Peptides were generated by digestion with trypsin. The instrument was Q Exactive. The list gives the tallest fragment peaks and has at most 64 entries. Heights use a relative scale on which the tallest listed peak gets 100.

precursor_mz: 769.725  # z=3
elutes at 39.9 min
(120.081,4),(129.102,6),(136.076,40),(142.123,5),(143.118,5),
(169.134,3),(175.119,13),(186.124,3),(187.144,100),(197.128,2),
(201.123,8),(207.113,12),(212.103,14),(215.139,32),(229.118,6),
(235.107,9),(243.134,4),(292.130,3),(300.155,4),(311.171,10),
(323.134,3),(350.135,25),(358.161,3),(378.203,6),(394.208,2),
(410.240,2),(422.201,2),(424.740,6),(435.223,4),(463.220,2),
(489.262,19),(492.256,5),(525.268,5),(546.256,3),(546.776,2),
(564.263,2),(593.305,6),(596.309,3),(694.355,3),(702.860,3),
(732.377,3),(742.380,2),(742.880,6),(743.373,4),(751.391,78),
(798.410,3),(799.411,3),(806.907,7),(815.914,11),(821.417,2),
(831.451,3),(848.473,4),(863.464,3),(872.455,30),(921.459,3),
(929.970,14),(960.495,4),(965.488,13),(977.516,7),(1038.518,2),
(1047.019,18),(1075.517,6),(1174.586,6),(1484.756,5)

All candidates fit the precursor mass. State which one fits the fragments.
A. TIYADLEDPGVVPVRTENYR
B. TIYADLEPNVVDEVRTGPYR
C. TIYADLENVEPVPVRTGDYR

Chosen: B (TIYADLEPNVVDEVRTGPYR).

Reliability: very high
Peak identities: 136.076: imm(Y) | 175.119: y1 | 187.144: a2 | 197.128: b2-H2O | 201.123: internal-DL-CO | 207.113: internal-YA-CO | 212.103: internal-PN | 215.139: b2 | 229.118: internal-DL | 235.107: internal-YA | 243.134: internal-LE | 300.155: internal-ADL | 311.171: internal-PNV | 350.135: internal-YAD | 358.161: internal-DLE | 378.203: b3 | 410.240: internal-PNVV | 424.740: y7²⁺ | 463.220: internal-IYAD | 489.262: y8²⁺ | 492.256: y4 | 525.268: internal-PNVVD | 546.256: b5-H2O | 546.776: y9²⁺ | 564.263: b5 | 593.305: y5 | 596.309: y10²⁺ | 694.355: y12-NH3²⁺ | 702.860: y12²⁺ | 732.377: y6-NH3 | 742.380: y13-H2O²⁺ | 742.880: y13-NH3²⁺ | 751.391: y13²⁺ | 806.907: y14-H2O²⁺ | 815.914: y14²⁺ | 831.451: y7-NH3 | 848.473: y7 | 872.455: y15²⁺ | 921.459: y16-NH3²⁺ | 929.970: y16²⁺ | 960.495: y8-NH3 | 965.488: y17²⁺ | 977.516: y8 | 1047.019: y18²⁺ | 1075.517: y9-NH3 | 1174.586: y10-NH3 | 1484.756: y13-NH3